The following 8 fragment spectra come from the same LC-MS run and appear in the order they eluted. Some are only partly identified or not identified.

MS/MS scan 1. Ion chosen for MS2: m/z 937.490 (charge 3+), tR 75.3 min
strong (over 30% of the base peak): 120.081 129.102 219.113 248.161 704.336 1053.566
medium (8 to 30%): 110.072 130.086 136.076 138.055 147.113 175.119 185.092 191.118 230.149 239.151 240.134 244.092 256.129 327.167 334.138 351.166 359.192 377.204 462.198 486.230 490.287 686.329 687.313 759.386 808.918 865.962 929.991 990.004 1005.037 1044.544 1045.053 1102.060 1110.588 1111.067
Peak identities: y1 +K 147.113; y2 +T 248.161; y3 +E 377.204; y4 +I 490.287; y18^2 1005.037; y19^2 +P 1053.566; y20^2 +N 1110.588; b2 +FA 219.113; b3 +D 334.138; b4 +Q 462.198; b6 +KN 704.336; y1-H2O 129.102; y1-NH3 130.086; y2-H2O 230.149; y3-H2O 359.192; y19-NH3^2 1045.053; b6-H2O 686.329; b6-NH3 687.313; a2 191.118; internal PS 185.092; internal DQ 244.092; internal DQKN 486.230; imm. F 120.081
Ranking:
1. FADQKNPPNQSSNERPPSLLVIETK picked at isotope +1, probability 0.90
Elemental formula: C122H197N35O41
Calculated monoisotopic mass: 2808.4406 Da
Bonds covered: 10 of 24

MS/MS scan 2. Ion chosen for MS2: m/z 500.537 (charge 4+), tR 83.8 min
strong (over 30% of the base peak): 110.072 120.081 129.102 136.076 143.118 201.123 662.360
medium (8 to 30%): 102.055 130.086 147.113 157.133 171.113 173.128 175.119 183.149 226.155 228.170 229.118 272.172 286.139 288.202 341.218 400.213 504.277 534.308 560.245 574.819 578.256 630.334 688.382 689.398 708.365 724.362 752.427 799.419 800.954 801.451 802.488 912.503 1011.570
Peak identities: y1 +R 175.119; y2 +P 272.172; y5 +YQV 662.360; y6 +H 799.419; y6^2 400.213; y7 +I 912.503; y8 +V 1011.570; y9^2 +H 574.819; y11^2 +VQ 688.382; y12^2 +K 752.427; y13^2 +P 800.954; y13^3 534.308; b2 +GL 171.113; b3 +D 286.139; y10-NH3^2 630.334; a2 143.118; internal LD-CO 201.123; internal PK 226.155; internal KV 228.170; internal LD 229.118; imm. H 110.072; imm. Y 136.076; y13^2 13C 801.451
Ranking:
1. GLDIPKVQHVIHYQVPR, probability 0.99
Elemental formula: C92H147N27O23
Calculated monoisotopic mass: 1998.1163 Da
Bonds covered: 12 of 16

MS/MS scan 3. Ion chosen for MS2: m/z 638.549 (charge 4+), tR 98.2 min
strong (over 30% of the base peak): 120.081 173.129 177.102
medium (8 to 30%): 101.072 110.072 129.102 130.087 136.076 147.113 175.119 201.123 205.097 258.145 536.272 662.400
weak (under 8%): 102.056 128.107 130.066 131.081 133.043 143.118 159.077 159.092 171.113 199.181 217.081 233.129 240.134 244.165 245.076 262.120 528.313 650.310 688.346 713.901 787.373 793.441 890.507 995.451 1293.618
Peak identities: y1 +K 147.113; y4 +PYE 536.272; y5 +N 650.310; y6 +H 787.373; y10 1293.618; b2 +TV 201.123; b3 +G 258.145; y1-H2O 129.102; y1-NH3 130.087; b3-H2O 240.134; a2 173.129; internal GT-CO 131.081; internal GT 159.077; internal GF-CO 177.102; internal GF 205.097; internal TN[Deamidated] 217.081; internal GFG 262.120; imm. E 102.056; imm. H 110.072; imm. F 120.081; imm. Y 136.076
Ranking:
1. TVGFGTN[Deamidated]NSEHITYLEHNPYEK, probability 0.45
2. TVGFGTNN[Deamidated]SEHITYLEHNPYEK, probability 0.40
The site of the modification is ambiguous.

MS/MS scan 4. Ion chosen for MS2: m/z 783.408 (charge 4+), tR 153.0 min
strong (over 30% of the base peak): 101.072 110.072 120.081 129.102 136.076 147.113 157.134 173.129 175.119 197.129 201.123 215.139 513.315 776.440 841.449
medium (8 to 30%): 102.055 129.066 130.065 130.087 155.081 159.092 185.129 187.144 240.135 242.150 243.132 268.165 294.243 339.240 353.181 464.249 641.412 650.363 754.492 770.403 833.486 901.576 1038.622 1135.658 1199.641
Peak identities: y1 +R 175.119; y4 +PLQ 513.315; y5 +K 641.412; y6 +L 754.492; y7 +F 901.576; y8 +H 1038.622; y13^2 776.440; b2 +EI 243.132; b3-H2O 353.181; a1 102.055; a2 215.139; internal SI-CO 173.129; internal SI 201.123; internal IQ 242.150; internal LKP 339.240; imm. Q 101.072; imm. H 110.072; imm. F 120.081; imm. Y 136.076
Ranking:
1. EIQQTEEKYTDTLGSIQQHFLKPLQR, probability 0.90
Elemental formula: C138H220N38O45
Calculated monoisotopic mass: 3129.6095 Da
Bonds covered: 8 of 25

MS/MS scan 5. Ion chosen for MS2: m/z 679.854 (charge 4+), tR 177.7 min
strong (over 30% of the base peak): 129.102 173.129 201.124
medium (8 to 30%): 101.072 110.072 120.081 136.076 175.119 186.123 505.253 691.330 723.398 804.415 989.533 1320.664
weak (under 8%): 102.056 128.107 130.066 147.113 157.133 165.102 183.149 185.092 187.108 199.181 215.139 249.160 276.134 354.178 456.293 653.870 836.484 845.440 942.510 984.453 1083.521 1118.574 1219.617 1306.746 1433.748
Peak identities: y1 +R 175.119; y4 +SWG 505.253; y5 +W 691.330; y6 +L 804.415; y8 +GK 989.533; y9 +E 1118.574; y10 +T 1219.617; y11 +T 1320.664; y12 +I 1433.748; y16^2 942.510; b2 +TV 201.124; a2 173.129; internal GK 186.123; internal VS 187.108; internal IT 215.139; imm. E 102.056; imm. H 110.072
Ranking:
1. TVVSGSC[Carbamidomethyl]AAHSLLITTEGKLWSWGR, probability 0.90
Elemental formula: C120H190N34O36S
Calculated monoisotopic mass: 2715.3803 Da
Bonds covered: 11 of 24

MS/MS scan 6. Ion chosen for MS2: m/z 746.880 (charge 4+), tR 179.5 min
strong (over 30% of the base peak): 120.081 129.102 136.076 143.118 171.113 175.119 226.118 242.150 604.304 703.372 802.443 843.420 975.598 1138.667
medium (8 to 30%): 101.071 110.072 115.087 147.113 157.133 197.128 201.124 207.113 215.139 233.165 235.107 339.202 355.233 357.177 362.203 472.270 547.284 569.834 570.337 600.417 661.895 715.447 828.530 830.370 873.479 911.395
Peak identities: y1 +K 147.113; y4 +SAG 362.203; y6 +GQ 547.284; y7 +G 604.304; y8 +V 703.372; y9 +V 802.443; y10 +A 873.479; b2 +LQ 242.150; b3 +D 357.177; b15^2 830.370; y1-H2O 129.102; internal LPQ 339.202; imm. Q 101.071; imm. H 110.072; imm. F 120.081
Ranking:
1. LQDAFSSIGQSC[Carbamidomethyl]HLDLPQIAVVGGQSAGK picked at isotope +1, probability 0.90
Elemental formula: C128H207N37O43S
Calculated monoisotopic mass: 2982.4869 Da
Bonds covered: 10 of 28

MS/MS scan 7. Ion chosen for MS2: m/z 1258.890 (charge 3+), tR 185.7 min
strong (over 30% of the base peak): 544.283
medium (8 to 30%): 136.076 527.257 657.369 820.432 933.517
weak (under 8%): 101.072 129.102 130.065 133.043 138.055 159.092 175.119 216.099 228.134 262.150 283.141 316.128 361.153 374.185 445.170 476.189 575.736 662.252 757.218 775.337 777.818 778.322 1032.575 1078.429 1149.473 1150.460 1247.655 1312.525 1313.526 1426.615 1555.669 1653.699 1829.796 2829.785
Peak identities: y1 +R 175.119; y2 +S 262.150; y5 +PGQ 544.283; y6 +L 657.369; y7 +Y 820.432; y8 +L 933.517; y9 +V 1032.575; y5-NH3 527.257; internal SQ 216.099; internal QV 228.134; internal PGQ 283.141; internal WE 316.128; internal WEE 445.170; imm. Q 101.072; imm. C(cam) 133.043; imm. Y 136.076; imm. W 159.092
Ranking:
1. [Acetyl]-QGMSHGELSSEAYNQVWEEC[Carbamidomethyl]YSQVLYLPGQSR, probability 0.90
Elemental formula: C163H240N44O56S2
Calculated monoisotopic mass: 3773.6726 Da
Bonds covered: 7 of 31

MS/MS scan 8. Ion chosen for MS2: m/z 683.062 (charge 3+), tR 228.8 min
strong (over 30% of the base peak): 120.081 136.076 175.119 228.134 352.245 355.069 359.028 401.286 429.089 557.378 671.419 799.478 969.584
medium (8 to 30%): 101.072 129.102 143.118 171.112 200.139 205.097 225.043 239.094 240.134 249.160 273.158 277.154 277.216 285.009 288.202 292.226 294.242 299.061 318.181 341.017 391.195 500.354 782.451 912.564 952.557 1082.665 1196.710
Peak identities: y1 +R 175.119; y2 +L 288.202; y3 +L 401.286; y4 +V 500.354; y5 +G 557.378; y6 +N 671.419; y7 +Q 799.478; y8 +L 912.564; y9 +G 969.584; y10 +I 1082.665; y11 +N 1196.710; y7-NH3 782.451; y9-NH3 952.557; b3-H2O 240.134; internal IG-CO 143.118; internal IG 171.112; internal LN-CO 200.139; internal GF 205.097; internal LN 228.134; internal LY-CO 249.160; internal LY 277.154; internal IGF 318.181; internal YLN 391.195; imm. Q 101.072; imm. F 120.081; imm. Y 136.076
Ranking:
1. GSIGFLYLNIGLQNGVLLR, probability 0.99
Elemental formula: C95H155N25O25
Calculated monoisotopic mass: 2046.1626 Da
Bonds covered: 11 of 18

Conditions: Sample: Homo sapiens. Sample conditions: material: peripheral blood mononuclear cells; treatment: untreated control; extract: nuclear proteins; method: Q Exactive LC-MS/MS. Digestion: trypsin. Precursor fragmentation: HCD.